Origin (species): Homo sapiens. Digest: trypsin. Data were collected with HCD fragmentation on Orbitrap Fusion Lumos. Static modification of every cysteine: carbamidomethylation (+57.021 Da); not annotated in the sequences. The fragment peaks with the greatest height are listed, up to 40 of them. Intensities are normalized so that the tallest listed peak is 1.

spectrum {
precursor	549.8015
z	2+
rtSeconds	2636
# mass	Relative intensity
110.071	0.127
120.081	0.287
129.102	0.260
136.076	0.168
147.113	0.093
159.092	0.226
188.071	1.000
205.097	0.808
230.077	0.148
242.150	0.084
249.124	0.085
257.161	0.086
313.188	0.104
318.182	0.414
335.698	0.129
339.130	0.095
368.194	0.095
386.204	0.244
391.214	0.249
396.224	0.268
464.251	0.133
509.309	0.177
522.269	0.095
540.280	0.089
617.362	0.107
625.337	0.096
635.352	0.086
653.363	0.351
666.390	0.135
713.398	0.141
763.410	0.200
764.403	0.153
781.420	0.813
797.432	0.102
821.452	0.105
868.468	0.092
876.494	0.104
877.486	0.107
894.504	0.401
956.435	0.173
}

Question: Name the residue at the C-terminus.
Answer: Tryptophan, W.

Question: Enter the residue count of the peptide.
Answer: It has 10 residues.

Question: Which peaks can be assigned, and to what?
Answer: 205.097 (y1) | 318.182 (y2) | 713.398 (y6) | 257.161 (b3) | 386.204 (b4) | 540.280 (b6) | 653.363 (b7) | 781.420 (b8) | 391.214 (b8^2) | 894.504 (b9) | 368.194 (b4-H2O) | 522.269 (b6-H2O) | 635.352 (b7-H2O) | 763.410 (b8-H2O) | 876.494 (b9-H2O) | 877.486 (b9-NH3) | 242.150 (LQ internal) | 396.224 (PGLQ internal) | 509.309 (PGLQI internal) | 159.092 (immonium W)

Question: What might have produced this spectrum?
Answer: AGKEPGLQIW - near certain

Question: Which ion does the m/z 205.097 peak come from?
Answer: m/z 205.097, ion y1, the last residue (W), charge 1+.

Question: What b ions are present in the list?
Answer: b3, b4, b6, b7, b8 and b9.